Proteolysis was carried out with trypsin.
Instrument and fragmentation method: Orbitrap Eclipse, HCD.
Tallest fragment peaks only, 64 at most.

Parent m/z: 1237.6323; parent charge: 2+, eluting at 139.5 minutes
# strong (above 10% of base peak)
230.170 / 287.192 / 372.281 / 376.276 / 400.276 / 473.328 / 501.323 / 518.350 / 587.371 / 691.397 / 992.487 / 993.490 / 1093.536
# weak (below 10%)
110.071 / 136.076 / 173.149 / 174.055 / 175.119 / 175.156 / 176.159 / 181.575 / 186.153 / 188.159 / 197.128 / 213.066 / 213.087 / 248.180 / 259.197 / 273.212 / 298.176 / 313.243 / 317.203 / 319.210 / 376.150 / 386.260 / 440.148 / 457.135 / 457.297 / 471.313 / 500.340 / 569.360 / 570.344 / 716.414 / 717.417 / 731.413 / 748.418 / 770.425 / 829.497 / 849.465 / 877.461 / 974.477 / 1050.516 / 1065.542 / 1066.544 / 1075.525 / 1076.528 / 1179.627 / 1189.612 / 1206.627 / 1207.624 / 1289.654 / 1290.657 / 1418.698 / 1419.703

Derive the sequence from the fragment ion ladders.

The neutral mass of the precursor (m/z 1237.6323, 2+) is 2473.250 Da.

y-ion series, C-terminus onward, starting at 19.018 (water plus a proton):
y1 376.276: +357.258 = K(+229.16)
y2 473.328: +97.052 = P
y3 587.371: +114.043 = N
y4 716.414: +129.043 = E
y5 829.497: +113.083 = L/I
Taking the last y ion from MH+ leaves 1644.76 = unidentified residues

From a start of one proton (1.007), the b ions read from the N-terminal end:
b1 287.192: +286.185 = G with the terminal +229.16
b2 400.276: +113.084 = L/I
b3 501.323: +101.047 = T
b4 691.397: +190.074 = W(+3.99)
b5 748.418: +57.021 = G
b6 877.461: +129.043 = E
b7 992.487: +115.026 = D
b8 1093.536: +101.049 = T
b9 1206.627: +113.091 = L/I

Between the cleavages of b 1206.627 and y 829.497, by the precursor mass: 439.14 = unidentified residues

From these steps alone: (+229.16)-GLTW(+3.99)GEDTL[439.14 Da]LENPK(+229.16). Read L as L or I.

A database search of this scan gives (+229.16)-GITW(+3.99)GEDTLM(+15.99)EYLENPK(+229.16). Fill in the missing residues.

439.14: M(+15.99)EY, 439.141 by calculation
Peptide mass: 2473.245 Da (calculated).

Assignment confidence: strong
Fragment matches:
136.08,imm. Y
230.17,whole tag
259.20,a(1)
287.19,b(1)
372.28,a(2)
376.28,y(1)
400.28,b(2)
440.15,M(+15.99)EY internal
473.33,y(2)
501.32,b(3)
569.36,y(3)-H2O
570.34,y(3)-NH3
587.37,y(3)
691.40,b(4)
716.41,y(4)
748.42,b(5)
829.50,y(5)
849.47,a(6)
877.46,b(6)
974.48,b(7)-H2O
992.49,b(7)
993.49,b(7) M+1
1065.54,a(8)
1066.54,a(8) M+1
1075.53,b(8)-H2O
1076.53,b(8)-H2O M+1
1093.54,b(8)
1206.63,b(9)
1207.62,b(9) M+1
1289.65,b(10)-CH4SO
1418.70,b(11)-CH4SO
1419.70,b(11)-CH4SO M+1